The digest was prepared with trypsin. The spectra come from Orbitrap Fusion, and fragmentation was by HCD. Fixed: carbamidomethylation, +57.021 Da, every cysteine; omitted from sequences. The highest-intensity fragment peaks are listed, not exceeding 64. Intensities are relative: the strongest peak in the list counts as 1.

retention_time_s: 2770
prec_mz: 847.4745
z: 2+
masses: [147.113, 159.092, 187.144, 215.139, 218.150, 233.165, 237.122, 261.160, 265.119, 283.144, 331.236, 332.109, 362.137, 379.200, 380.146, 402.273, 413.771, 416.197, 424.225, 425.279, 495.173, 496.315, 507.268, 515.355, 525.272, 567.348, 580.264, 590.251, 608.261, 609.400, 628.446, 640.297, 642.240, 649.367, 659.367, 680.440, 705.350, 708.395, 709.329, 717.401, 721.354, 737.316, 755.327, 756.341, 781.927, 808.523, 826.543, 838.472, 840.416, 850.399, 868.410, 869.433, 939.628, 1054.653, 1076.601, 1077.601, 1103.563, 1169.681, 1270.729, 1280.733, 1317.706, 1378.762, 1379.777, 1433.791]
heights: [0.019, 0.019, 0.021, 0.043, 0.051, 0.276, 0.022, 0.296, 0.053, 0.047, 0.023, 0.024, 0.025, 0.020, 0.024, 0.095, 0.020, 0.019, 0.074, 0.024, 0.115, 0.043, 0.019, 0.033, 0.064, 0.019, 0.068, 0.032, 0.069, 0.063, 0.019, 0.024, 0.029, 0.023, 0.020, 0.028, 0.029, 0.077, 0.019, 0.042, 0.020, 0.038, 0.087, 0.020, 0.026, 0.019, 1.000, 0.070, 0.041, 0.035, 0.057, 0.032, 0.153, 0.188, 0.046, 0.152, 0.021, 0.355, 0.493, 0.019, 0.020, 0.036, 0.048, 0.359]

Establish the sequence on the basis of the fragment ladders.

The precursor ion at m/z 847.4745 carries charge 2+, so its neutral mass is 1692.934 Da.

The y ions, taken from the C-terminus, build up from water plus a proton (19.018):
y1 147.113: +128.095 = K
y2 218.150: +71.037 = A
y3 331.236: +113.086 = L/I
y4 402.273: +71.037 = A
y5 515.355: +113.082 = L/I
y6 628.446: +113.091 = L/I
y8 826.543: +198.097 = tentatively P + T, order unknown
y9 939.628: +113.085 = L/I
y10 1054.653: +115.025 = D
y11 1169.681: +115.028 = D
y12 1270.729: +101.048 = T
y13 1433.791: +163.062 = Y
Beyond the last y ion, up to the whole peptide (MH+): 260.15 = tentatively F + L/I, order unknown

Here is the b series, read from the N-terminus and starting from a proton (1.007):
b2 261.160: +260.153 = tentatively F + L/I, order unknown
b3 424.225: +163.065 = Y
b4 525.272: +101.047 = T
b5 640.297: +115.025 = D
b6 755.327: +115.030 = D
b7 868.410: +113.083 = L/I

From these steps alone: <260.153>YTDDL<198.097>LLALAK. L = Leu or Ile.

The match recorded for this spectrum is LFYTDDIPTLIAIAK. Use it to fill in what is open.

260.153 Da is LF, whose residues add up to 260.152.
198.097 Da is PT, whose residues add up to 198.100.
Calculated mass 1692.934 Da; observed 1692.934 Da.

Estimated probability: 99%
Assigned peaks:
147.113,y1
218.150,y2
331.236,y3
402.273,y4
515.355,y5
628.446,y6
826.543,y8
413.771,y8^2+
939.628,y9
1054.653,y10
1169.681,y11
1270.729,y12
1433.791,y13
717.401,y13^2+
261.160,b2
424.225,b3
525.272,b4
640.297,b5
755.327,b6
868.410,b7
708.395,y13-18^2+
781.927,y14-18^2+
737.316,b6-18
850.399,b7-18
233.165,a2
840.416,a7
838.472,precursor-18^2+
187.144,internal-TL-28
215.139,internal-TL
237.122,internal-YT-28
265.119,internal-YT
332.109,internal-TDD
362.137,internal-YTD-18
380.146,internal-YTD
425.279,internal-IPTL
495.173,internal-YTDD
496.315,internal-PTLIA
609.400,internal-PTLIAI